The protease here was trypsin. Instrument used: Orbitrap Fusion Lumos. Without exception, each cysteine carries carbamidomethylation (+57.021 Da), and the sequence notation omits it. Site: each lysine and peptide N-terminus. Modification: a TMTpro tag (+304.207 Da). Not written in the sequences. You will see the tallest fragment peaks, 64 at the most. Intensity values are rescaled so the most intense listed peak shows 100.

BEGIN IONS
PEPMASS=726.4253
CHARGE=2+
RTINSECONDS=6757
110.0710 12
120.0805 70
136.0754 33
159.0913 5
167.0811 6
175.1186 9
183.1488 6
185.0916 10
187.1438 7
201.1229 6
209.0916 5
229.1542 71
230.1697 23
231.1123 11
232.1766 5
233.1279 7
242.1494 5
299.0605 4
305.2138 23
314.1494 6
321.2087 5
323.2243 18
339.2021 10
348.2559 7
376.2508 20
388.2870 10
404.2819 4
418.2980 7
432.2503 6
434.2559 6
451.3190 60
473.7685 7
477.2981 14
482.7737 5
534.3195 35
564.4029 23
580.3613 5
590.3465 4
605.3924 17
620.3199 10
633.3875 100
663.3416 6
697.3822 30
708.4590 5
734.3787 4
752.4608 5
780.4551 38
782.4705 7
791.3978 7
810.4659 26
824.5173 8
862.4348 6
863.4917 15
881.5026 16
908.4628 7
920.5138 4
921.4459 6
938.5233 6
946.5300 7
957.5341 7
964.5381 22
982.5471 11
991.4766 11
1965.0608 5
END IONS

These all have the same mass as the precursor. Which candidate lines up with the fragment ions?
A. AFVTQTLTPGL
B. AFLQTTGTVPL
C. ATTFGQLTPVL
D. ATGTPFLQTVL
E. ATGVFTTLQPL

It is E, ATGVFTTLQPL. Matches (b and y ions) = 1 for A, 2 for B, 2 for C, 3 for D and 8 for E.

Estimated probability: 0.99
Peak annotations: imm(F) = 120.08, y(2) = 229.15, int. LQ = 242.15, cleaved tag = 305.21, y(3)-H2O = 339.20, a(1) = 348.26, b(1) = 376.25, b(2) = 477.30, b(3) = 534.32, a(4) = 605.39, b(4) = 633.39, a(5) = 752.46, b(5) = 780.46, b(6)-H2O = 863.49, b(6) = 881.50, y(9)-H2O = 957.53, b(7)-H2O = 964.54, b(7) = 982.55